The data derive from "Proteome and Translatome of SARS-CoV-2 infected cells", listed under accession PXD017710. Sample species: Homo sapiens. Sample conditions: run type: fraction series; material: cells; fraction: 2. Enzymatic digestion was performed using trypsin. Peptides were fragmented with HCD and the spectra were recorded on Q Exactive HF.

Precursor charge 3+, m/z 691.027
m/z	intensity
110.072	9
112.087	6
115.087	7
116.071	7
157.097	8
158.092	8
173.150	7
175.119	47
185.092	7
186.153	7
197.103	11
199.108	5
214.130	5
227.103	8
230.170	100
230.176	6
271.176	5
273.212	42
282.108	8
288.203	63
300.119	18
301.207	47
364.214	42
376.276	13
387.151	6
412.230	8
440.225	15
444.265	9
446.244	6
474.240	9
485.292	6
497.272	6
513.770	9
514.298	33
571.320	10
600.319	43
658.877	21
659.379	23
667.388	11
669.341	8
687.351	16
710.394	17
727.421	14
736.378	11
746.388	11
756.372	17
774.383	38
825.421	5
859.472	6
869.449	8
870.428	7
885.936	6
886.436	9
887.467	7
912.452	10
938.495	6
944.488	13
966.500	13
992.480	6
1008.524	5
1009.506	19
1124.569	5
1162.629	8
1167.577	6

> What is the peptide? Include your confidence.
[+229.1629]-APSDSSLGTPSDGRPELR
Estimated confidence: 99%
Alternative assignments: none

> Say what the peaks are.
112.087 immonium R-NH3 | 157.097 int(PS-CO) | 158.092 y1-NH3 | 175.119 y1 | 185.092 int(PS) | 199.108 int(TP) | 214.130 int(GR) | 227.103 int(PE) | 230.170 whole tag | 271.176 y2-NH3 | 273.212 a1 | 282.108 int(PSD-H2O) | 288.203 y2 | 300.119 int(PSD) | 301.207 b1 | 364.214 y6 2+ | 387.151 int(PSDS) | 440.225 int(GRPE) | 485.292 b3 | 497.272 y4-NH3 | 513.770 y9 2+ | 514.298 y4 | 600.319 b4 | 669.341 b5-H2O | 687.351 b5 | 710.394 y6-NH3 | 727.421 y6 | 736.378 y14 2+ | 746.388 a6 | 756.372 b6-H2O | 774.383 b6 | 825.421 y7-NH3 | 859.472 a7 | 869.449 b7-H2O | 885.936 y17 2+ | 886.436 y17 2+ isotope | 887.467 b7 | 912.452 y8-NH3 | 944.488 b8 | 1008.524 y9-H2O | 1009.506 y9-NH3 | 1124.569 b10-H2O | 1167.577 y11-NH3

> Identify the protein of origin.
Cdc42-interacting protein 4 (TRIP10, Q15642), residues 294 to 311.

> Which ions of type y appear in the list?
y1, y2, y4, y6, y9, y14 and y17.

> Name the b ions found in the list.
b1, b3, b4, b5, b6, b7 and b8.